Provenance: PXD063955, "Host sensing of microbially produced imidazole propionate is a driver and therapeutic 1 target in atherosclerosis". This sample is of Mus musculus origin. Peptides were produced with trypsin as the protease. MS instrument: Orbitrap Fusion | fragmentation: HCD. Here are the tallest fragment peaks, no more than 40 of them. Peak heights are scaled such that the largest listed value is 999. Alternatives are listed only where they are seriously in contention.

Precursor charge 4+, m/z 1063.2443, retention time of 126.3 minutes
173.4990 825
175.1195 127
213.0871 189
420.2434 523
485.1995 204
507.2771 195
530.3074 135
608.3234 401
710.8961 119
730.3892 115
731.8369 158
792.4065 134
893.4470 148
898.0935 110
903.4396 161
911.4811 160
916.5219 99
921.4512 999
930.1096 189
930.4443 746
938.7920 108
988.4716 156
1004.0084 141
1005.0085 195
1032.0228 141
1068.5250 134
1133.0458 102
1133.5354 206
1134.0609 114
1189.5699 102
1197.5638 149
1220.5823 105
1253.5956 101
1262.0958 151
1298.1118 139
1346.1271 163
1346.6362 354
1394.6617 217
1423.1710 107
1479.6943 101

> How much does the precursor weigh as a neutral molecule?
The m/z less the proton mass (1.00728), all multiplied by 4, is 4248.948 Da.

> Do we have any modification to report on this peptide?
Yes. To report: a TMTpro tag on the N-terminus, deamidation on N1 and a TMTpro tag on K26.

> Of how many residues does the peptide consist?
The peptide has 35 residues.

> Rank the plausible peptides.
(+304.21)-N(+0.98)STPSEPDSGQGPPAEEEEGEEEAAK(+304.21)EEAEAQGVR
P(correct): 99%
Other possibilities: none close

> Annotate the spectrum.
{"y1": 175.1195, "int(PD)": 213.0871, "b1": 420.2434, "int(PDSGQ)": 485.1995, "b2": 507.2771, "y5": 530.3074, "b3": 608.3234, "y10^2": 710.8961, "y7": 730.3892, "b5": 792.4065, "b6-H2O": 903.4396, "b6": 921.4512, "y23^3": 930.1096, "y9": 988.4716, "y16^2": 1004.0084, "y17^2": 1068.5250, "y18^2": 1133.0458, "b8": 1133.5354, "y19^2": 1197.5638, "y20-NH3^2": 1253.5956, "y20^2": 1262.0958, "y22^2": 1346.1271, "y22^2 13C": 1346.6362, "y23^2": 1394.6617, "y24^2": 1423.1710}

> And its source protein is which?
Hepatoma-derived growth factor (Hdgf, P51859), residues 198 to 232.

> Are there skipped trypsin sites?
Cleavage did not occur after K26; the total is 1.